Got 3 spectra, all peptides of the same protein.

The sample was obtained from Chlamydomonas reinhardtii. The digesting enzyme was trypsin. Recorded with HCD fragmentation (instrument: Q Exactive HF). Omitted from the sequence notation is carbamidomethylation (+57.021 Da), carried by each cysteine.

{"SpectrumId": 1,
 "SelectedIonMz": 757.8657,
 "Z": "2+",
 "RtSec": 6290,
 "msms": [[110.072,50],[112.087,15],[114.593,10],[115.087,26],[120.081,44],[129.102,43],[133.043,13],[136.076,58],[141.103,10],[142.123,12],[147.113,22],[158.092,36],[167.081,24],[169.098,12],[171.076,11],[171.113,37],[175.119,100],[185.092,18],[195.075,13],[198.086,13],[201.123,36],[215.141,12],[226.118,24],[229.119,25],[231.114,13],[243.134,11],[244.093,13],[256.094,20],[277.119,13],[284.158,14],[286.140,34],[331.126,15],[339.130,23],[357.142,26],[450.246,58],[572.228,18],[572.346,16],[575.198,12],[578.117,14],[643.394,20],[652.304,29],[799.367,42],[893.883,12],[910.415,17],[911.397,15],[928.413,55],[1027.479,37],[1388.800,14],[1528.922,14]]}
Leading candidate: LGDTTVEFSDQFR
Match probability: 0.99
Interpreted peaks:
- 112.087: R-NH3 immonium
- 120.081: F immonium
- 158.092: y1-NH3
- 171.113: b2
- 175.119: y1
- 201.123: internal TV
- 229.119: internal VE
- 244.093: internal DQ
- 277.119: internal EF
- 286.140: b3
- 331.126: internal SDQ
- 450.246: y3
- 652.304: y5
- 799.367: y6
- 911.397: y7-NH3
- 928.413: y7
- 1027.479: y8

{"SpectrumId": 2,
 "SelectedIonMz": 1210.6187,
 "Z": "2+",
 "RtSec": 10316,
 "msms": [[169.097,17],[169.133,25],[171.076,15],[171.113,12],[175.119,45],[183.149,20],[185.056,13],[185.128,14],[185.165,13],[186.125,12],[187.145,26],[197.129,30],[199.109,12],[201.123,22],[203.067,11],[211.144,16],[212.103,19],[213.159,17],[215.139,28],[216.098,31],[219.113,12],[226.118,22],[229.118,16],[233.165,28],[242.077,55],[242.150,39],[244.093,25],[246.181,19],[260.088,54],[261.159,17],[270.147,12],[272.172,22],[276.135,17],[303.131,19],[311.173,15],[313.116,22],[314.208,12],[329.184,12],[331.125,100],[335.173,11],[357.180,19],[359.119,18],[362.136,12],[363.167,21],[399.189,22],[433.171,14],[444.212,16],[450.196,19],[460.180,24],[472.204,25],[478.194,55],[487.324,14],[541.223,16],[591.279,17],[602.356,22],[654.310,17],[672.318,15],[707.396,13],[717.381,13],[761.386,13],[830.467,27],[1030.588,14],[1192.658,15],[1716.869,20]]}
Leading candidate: DSGAFILGGTDDIQTVLDDQIVK
Match probability: 0.99
Interpreted peaks:
- 185.056: b2-H2O
- 203.067: b2
- 216.098: internal SGA
- 242.077: b3-H2O
- 246.181: y2
- 260.088: b3
- 276.135: internal GAF
- 303.131: a4
- 311.173: internal QTV-H2O
- 313.116: b4-H2O
- 314.208: internal TVL
- 329.184: internal QTV
- 331.125: b4
- 357.180: internal DIQ
- 359.119: internal DDQ
- 363.167: internal SGAF
- 460.180: b5-H2O
- 472.204: internal DDIQ
- 478.194: b5
- 487.324: y4
- 591.279: b6
- 602.356: y5
- 717.381: y6
- 761.386: b8
- 830.467: y7
- 1030.588: y9
- 1716.869: y16

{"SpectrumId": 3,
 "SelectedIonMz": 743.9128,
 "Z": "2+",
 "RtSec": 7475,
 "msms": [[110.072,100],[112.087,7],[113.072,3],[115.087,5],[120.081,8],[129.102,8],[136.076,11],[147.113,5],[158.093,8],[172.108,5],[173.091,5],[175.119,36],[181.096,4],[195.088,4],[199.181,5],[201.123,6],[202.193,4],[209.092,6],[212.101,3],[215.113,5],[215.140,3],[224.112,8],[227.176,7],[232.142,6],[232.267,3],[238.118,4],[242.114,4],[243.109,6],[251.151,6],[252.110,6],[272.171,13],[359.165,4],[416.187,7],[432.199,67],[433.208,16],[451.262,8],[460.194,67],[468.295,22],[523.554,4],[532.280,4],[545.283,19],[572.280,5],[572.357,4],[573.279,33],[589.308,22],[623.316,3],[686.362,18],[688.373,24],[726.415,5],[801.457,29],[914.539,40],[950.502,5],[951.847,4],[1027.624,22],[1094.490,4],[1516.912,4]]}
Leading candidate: [Gln->pyro-Glu]-QPGGHLLLVGVGGSGR
Match probability: 0.99
Interpreted peaks:
- 110.072: H immonium
- 112.087: R-NH3 immonium
- 158.093: y1-NH3
- 175.119: y1
- 181.096: a2
- 195.088: internal GH
- 199.181: internal LL-CO
- 209.092: b2
- 212.101: internal PGG
- 215.113: y2-NH3
- 227.176: internal LL
- 232.142: y2
- 238.118: a3
- 251.151: internal HL
- 252.110: internal GGH
- 359.165: y4-NH3
- 416.187: y5-NH3
- 432.199: a5
- 460.194: b5
- 532.280: y6
- 545.283: a6
- 572.280: y7-NH3
- 573.279: b6
- 589.308: y7
- 686.362: b7
- 688.373: y8
- 801.457: y9
- 914.539: y10
- 1027.624: y11

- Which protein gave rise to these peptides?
  AAA+ ATPase domain-containing protein (CHLRE_02g107050v5, A0A2K3E2P7).